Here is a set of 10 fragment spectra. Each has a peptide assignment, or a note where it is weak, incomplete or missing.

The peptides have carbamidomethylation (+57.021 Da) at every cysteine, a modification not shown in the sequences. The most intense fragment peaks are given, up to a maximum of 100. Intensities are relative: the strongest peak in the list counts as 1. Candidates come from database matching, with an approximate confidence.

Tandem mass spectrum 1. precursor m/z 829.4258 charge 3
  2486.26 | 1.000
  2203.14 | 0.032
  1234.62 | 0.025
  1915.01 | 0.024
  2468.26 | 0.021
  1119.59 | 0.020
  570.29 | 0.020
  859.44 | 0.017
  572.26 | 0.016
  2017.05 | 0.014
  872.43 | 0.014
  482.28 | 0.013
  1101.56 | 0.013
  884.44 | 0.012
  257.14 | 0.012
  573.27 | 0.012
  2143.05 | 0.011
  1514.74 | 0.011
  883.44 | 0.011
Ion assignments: y4 (482.28), y7 +DVY (859.44), y9 +FL (1119.59), y10 +D (1234.62), y15 (1915.01), y17^2 +WT (1101.56), b4 (572.26), b6 +PK(hib) (883.44), b8^2 +QQ (570.29), b11 +IDF (1514.74), a2 (257.14), precursor (2486.26)
Candidate: HFWTPK(hib)QQIDFLDVYHGLR
Match confidence: toss-up, 40%
Next best: other [toss-up, 60%]
Neutral mass: 2485.256 Da

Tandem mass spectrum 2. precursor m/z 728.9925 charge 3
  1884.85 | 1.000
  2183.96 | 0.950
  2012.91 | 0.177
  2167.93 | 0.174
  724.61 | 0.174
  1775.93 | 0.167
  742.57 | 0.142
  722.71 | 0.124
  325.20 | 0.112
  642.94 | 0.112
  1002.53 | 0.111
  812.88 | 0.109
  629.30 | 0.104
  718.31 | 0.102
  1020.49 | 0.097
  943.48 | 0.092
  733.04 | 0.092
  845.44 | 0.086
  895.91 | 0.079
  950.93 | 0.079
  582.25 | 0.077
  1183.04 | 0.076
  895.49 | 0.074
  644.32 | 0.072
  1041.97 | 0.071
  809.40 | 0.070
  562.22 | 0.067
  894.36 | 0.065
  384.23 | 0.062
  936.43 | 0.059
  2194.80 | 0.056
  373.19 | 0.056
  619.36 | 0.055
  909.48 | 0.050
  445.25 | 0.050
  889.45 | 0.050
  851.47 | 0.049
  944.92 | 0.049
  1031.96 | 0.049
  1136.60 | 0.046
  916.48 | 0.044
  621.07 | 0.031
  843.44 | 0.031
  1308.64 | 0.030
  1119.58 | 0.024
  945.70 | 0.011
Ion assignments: y5 (619.36), y7 +HS (843.44), y12^2 (812.88), y14 +PY (1884.85), y15 +Q (2012.91)
Candidate: DGQPYCEK(hib)DYHSLFSPR
Match confidence: long shot, 30%
Next best: other [likely, 70%]
Neutral mass: 2183.956 Da

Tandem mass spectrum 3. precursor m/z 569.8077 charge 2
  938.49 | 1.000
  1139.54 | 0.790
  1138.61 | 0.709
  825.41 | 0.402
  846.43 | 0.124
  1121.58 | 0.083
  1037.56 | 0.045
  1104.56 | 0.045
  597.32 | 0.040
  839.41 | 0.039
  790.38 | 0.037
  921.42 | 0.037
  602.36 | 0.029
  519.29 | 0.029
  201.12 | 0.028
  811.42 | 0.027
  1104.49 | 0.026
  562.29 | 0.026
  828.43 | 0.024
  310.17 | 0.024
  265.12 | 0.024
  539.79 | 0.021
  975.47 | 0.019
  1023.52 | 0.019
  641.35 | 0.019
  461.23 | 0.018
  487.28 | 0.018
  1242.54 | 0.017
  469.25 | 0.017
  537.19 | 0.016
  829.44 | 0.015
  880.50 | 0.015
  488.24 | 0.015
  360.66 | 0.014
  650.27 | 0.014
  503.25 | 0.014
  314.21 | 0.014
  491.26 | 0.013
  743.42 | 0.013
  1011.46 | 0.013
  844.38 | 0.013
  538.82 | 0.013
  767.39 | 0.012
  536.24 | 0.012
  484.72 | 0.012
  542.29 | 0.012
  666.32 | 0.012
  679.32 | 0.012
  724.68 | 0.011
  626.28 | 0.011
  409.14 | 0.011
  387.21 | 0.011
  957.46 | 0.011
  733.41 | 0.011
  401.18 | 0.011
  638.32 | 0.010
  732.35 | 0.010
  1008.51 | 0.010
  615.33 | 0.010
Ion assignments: y2 +YK (310.17), y4 +K(lac)S (597.32), y6 +NN (825.41), y7 +I (938.49), y8 +V (1037.56), y8^2 (519.29), b2 +TV (201.12), b3 +I (314.21), b5 +NN (542.29), b7 +K(lac)S (829.44), y7-NH3^2 (461.23), b7-H2O (811.42), b8-NH3 (975.47), b8-NH3^2 (488.24), precursor (1138.61)
Candidate: TVINNK(lac)SYK
Match confidence: likely, 70%
Next best: other [long shot, 30%]
Neutral mass: 1137.601 Da

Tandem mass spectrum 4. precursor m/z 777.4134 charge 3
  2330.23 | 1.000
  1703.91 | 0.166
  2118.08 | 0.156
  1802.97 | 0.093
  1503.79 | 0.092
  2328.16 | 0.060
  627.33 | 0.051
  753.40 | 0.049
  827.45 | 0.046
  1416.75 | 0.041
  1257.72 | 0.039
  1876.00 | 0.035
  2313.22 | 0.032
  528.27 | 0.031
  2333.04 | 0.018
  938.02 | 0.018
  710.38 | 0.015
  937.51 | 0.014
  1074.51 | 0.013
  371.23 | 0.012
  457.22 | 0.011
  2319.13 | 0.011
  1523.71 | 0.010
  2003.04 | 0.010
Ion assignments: y12 (1416.75), y13 +S (1503.79), y14 +K(lac) (1703.91), y15 +V (1802.97), y16^2 +A (937.51), y17 +E (2003.04), y18 +D (2118.08), b4 (457.22), b5 +A (528.27), b6 +V (627.33), b7 +K(lac) (827.45), b9 +SC (1074.51), precursor (2330.23)
Candidate: IVDEAVK(lac)SCPTVQHVLVAHR
Match confidence: toss-up, 40%
Next best: other [toss-up, 60%]
Neutral mass: 2329.218 Da

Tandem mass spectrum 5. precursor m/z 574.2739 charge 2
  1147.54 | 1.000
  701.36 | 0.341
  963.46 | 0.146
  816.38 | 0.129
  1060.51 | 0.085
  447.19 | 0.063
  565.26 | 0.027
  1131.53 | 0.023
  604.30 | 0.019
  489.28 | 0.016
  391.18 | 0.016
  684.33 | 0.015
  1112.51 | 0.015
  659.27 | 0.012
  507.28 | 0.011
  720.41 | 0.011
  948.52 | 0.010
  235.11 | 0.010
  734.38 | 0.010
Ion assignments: y3 +NK(lac)R (489.28), y4 +D (604.30), y5 +P (701.36), y6 +D (816.38), y7 +F (963.46), y8 +P (1060.51), b4 (447.19), b6 +PD (659.27), y5-NH3 (684.33), precursor-H2O^2 (565.26), precursor (1147.54)
Candidate: SPFDPDNK(lac)R
Match confidence: very likely, 90%
Intensity explained: 95%
Source protein: Sarcosine dehydrogenase, mitochondrial (Sardh, Q99LB7)
Species: Mus musculus
Neutral mass: 1146.533 Da

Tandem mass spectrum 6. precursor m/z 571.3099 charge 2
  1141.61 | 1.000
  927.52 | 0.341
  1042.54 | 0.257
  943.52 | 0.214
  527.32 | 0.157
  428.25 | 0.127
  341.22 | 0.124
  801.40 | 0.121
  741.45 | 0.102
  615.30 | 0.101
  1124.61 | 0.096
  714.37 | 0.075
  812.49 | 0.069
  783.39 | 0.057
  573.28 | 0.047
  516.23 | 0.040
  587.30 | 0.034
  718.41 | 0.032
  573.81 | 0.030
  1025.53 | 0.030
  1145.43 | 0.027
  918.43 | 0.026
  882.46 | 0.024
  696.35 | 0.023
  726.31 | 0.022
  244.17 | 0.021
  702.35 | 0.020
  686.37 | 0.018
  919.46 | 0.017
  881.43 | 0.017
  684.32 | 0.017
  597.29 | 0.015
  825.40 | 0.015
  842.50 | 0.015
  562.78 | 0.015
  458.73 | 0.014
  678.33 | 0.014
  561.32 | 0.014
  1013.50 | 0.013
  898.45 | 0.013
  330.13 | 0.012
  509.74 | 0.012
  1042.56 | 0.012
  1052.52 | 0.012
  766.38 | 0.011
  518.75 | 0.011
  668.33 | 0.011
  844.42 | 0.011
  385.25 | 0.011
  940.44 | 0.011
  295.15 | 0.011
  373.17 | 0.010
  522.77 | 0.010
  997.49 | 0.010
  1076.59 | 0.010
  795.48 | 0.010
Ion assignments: y2 +PK (244.17), y3 +P (341.22), y4 +S (428.25), y5 +V (527.32), y6 +K(hib) (741.45), y7 +A (812.49), y8 +D (927.52), y9 +D (1042.54), b3 +VDD (330.13), b5 +AK(hib) (615.30), b6 +V (714.37), b7 +S (801.40), b8 +P (898.45), b5-H2O (597.29), b6-H2O (696.35), b7-H2O (783.39), b8-NH3 (881.43), a5 (587.30), precursor (1141.61), int. DDAK(hib) (516.23)
Candidate: VDDAK(hib)VSPPK
Match confidence: very likely, 90%
Intensity explained: 75%
Source protein: NADH dehydrogenase [ubiquinone] iron-sulfur protein 2, mitochondrial (Ndufs2, Q91WD5)
Species: Mus musculus
Neutral mass: 1140.605 Da

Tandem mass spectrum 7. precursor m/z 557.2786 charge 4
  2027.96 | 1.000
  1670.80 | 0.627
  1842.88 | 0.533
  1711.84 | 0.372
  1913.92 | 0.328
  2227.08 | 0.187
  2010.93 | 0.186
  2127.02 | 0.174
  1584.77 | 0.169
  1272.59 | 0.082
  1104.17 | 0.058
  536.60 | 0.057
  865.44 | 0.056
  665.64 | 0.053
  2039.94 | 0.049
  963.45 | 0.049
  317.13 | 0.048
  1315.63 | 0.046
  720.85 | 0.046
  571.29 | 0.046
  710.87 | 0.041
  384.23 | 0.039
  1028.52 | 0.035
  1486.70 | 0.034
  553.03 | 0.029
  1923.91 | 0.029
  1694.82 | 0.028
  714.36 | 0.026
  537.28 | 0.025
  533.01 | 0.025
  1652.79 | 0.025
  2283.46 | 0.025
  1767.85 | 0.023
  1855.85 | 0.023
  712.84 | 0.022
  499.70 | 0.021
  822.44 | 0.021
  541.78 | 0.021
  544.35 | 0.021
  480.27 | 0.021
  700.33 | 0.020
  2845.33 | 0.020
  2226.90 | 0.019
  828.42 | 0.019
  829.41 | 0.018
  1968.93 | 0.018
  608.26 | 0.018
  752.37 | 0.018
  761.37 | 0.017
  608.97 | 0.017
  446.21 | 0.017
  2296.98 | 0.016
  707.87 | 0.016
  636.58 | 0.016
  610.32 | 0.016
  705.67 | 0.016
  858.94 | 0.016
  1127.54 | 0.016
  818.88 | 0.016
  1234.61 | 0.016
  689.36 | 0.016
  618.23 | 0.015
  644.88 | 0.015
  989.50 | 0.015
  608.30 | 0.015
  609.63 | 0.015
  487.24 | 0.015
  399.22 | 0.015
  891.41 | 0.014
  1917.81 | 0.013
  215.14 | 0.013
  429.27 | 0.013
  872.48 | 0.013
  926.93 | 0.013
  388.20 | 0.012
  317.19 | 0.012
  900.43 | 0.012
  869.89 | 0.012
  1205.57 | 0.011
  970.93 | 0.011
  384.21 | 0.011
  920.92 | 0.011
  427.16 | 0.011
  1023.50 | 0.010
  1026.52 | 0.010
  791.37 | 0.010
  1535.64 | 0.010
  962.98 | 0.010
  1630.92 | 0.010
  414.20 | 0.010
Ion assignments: y6 (761.37), y8 +VE (989.50), y11^2 +QWH (720.85), y13 +GK(hib) (1711.84), y13^3 (571.29), y14 +M (1842.88), y15 +A (1913.92), y16 +N (2027.96), y17 +V (2127.02), b4 (384.23), y13-NH3 (1694.82), y16-NH3 (2010.93), b9-H2O^2 (541.78), b13-H2O (1584.77), precursor-NH3^4 (553.03), int. NAM (317.13), int. HFV (384.21)
Candidate: VVNAMGK(hib)QWHVEHFVCAK
Match confidence: toss-up, 40%
Next best: other [toss-up, 60%]
Neutral mass: 2225.085 Da

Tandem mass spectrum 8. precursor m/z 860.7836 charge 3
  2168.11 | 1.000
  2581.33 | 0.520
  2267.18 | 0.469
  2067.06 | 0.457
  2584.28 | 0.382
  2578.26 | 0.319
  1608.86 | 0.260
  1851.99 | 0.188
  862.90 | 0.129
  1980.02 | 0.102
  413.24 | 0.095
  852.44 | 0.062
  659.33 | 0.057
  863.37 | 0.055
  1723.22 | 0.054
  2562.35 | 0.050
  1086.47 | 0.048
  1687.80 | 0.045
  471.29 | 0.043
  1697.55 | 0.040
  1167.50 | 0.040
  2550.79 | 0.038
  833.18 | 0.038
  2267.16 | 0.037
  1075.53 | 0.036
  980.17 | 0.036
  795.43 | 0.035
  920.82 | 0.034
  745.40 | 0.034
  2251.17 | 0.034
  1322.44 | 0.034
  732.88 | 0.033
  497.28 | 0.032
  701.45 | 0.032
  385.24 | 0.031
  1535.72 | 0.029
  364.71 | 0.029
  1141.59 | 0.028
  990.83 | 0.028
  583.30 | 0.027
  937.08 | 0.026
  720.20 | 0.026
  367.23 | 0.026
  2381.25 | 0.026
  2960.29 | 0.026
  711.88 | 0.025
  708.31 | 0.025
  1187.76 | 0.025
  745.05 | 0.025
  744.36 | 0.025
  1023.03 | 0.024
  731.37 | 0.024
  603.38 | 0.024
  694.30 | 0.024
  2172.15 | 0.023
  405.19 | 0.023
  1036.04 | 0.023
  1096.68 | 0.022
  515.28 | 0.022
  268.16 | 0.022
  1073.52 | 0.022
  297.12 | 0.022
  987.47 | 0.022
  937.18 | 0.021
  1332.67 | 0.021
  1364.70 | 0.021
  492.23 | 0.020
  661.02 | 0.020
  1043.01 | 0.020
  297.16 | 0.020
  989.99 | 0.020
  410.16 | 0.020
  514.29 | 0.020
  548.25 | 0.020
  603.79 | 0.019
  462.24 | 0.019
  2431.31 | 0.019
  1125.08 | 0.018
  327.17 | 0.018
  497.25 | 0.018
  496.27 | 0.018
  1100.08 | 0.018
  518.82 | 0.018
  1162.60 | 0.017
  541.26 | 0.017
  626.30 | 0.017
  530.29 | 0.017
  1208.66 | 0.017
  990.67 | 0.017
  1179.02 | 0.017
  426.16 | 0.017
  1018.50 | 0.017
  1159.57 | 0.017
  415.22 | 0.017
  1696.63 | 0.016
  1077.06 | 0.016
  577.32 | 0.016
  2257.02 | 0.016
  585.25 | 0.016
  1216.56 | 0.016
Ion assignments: y5 (701.45), y13 (1608.86), y16 +EEL (1980.02), y17 +S (2067.06), y18 +T (2168.11), y19 +V (2267.18), b4 (413.24), b5 +T (514.29), b18^2 (989.99), y3-H2O (471.29), y19-H2O^2 (1125.08), b5-H2O (496.27), b6-H2O (583.30)
Candidate: EAIVTSEELGQDLEHVEVLQKK(hib)
Match confidence: long shot, 25%
Next best: EAIVTSEELGQDLEHVEVLQK(hib)K [long shot, 15%]; other [toss-up, 60%]
The site of the modification is ambiguous.
Neutral mass: 2579.329 Da

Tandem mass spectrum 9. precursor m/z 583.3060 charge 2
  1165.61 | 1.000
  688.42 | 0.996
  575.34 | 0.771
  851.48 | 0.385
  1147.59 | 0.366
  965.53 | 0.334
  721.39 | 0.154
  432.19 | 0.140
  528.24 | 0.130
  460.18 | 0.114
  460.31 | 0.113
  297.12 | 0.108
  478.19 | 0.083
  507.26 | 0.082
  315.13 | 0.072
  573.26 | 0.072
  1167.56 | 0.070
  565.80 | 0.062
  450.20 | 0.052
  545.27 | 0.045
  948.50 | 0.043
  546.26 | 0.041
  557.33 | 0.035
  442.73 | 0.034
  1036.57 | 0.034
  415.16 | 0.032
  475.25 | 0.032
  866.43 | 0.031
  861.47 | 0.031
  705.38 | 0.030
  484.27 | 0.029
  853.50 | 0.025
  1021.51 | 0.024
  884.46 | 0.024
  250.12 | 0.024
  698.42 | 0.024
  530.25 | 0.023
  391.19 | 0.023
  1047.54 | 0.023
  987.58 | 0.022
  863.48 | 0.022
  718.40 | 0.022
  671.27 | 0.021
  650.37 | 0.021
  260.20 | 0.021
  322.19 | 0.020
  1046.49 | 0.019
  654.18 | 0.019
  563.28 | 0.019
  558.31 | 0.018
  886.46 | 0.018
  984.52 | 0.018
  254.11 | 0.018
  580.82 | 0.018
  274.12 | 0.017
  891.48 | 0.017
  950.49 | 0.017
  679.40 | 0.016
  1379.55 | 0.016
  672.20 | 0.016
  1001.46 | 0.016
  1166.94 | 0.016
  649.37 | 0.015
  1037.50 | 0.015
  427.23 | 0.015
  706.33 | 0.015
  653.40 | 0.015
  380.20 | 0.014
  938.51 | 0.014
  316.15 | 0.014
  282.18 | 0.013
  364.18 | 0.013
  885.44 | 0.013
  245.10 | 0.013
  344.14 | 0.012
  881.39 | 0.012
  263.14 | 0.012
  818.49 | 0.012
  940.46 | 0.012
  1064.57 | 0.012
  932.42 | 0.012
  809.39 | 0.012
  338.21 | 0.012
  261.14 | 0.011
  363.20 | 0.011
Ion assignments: y3 +K(lac)IK (460.31), y4 +D (575.34), y5 +I (688.42), y6 +Y (851.48), y7 +N (965.53), y8 +A (1036.57), b3 +EAN (315.13), b4 +Y (478.19), y4-H2O (557.33), y4-NH3 (558.31), y7-NH3 (948.50), b3-H2O (297.12), b4-H2O (460.18), b5-H2O (573.26), a4 (450.20), precursor (1165.61), int. DK(lac) (316.15), int. NYI (391.19)
Candidate: EANYIDK(lac)IK
Match confidence: likely, 70%
Next best: other [long shot, 30%]
Neutral mass: 1164.597 Da

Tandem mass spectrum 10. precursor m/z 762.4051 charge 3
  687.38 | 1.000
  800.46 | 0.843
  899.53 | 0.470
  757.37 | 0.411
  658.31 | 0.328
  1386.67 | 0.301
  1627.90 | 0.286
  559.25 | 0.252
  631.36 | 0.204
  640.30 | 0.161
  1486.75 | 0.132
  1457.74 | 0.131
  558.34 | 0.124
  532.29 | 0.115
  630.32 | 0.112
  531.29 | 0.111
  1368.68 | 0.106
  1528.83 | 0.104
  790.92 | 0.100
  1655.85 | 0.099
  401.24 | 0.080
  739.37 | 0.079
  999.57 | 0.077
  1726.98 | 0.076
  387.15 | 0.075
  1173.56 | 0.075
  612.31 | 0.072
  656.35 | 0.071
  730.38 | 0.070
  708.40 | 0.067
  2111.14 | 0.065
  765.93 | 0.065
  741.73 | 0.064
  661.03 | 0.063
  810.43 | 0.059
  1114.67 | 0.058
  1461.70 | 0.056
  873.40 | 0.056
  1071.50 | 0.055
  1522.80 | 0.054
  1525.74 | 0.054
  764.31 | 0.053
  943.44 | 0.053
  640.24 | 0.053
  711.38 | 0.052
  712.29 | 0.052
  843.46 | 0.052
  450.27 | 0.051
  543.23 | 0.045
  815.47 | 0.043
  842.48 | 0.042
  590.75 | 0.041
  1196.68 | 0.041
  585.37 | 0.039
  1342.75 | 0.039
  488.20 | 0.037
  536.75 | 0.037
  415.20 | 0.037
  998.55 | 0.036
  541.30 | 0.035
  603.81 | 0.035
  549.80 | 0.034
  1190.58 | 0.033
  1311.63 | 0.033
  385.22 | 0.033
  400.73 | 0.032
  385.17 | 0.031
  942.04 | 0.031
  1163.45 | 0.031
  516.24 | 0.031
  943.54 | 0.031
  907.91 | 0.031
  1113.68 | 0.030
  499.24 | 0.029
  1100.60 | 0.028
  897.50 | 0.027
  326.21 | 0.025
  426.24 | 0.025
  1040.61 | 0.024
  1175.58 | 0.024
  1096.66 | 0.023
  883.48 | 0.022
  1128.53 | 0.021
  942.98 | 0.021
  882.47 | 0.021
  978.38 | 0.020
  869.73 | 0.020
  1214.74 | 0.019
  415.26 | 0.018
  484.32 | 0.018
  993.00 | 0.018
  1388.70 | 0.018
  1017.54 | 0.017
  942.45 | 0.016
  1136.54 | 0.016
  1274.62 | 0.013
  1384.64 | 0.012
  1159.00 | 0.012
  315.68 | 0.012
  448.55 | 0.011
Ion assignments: y4 (531.29), y5^2 +V (315.68), y6 +G (687.38), y7 +I (800.46), y7^2 (400.73), y8 +V (899.53), y8^2 (450.27), y9 +K(hib) (1113.68), y11 +QT (1342.75), y13 +DA (1528.83), y14 +V (1627.90), y15 +V (1726.98), y18^2 +PTA (998.55), y19 +D (2111.14), b4 (387.15), b5 +T (488.20), b6 +A (559.25), b7 +V (658.31), b8 +V (757.37), b10 +DA (943.44), b11 +Q (1071.50), b13 +TK(hib) (1386.67), b16 +VIG (1655.85), y3-NH3 (385.22), y10-H2O (1196.68), b7-H2O (640.30), b8-H2O (739.37), b13-H2O (1368.68), b15-H2O^2 (790.92), int. DPTA (385.17), int. K(hib)VIG (484.32)
Candidate: SSDPTAVVDAQTK(hib)VIGVENLR
Match confidence: very likely, 90%
Intensity explained: 62%
Source protein: Choline dehydrogenase, mitochondrial (Chdh, Q8BJ64)
Species: Mus musculus
Neutral mass: 2284.193 Da

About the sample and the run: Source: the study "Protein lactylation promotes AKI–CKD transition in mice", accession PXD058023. In terms of species, the sample is from Mus musculus. Protein cleavage by trypsin. Analysis was carried out on timsTOF Pro. The software merged each recognised isotope cluster into one peak at charge 1.